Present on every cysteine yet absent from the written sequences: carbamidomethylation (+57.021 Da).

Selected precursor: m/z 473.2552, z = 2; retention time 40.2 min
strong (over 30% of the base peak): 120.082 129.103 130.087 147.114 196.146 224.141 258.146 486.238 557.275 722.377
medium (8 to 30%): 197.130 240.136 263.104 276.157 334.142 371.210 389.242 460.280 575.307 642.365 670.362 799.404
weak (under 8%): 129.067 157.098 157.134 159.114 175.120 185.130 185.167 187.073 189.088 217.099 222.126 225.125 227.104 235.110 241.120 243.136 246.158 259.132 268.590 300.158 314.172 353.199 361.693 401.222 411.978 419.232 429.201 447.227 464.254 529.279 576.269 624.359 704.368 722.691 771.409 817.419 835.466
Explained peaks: no ion series assigned
Best candidate: no confident match
Measured neutral mass: 944.496 Da

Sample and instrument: The peptides result from digestion with trypsin. Peptides were fragmented with HCD and the spectra were recorded on Orbitrap Exploris 480.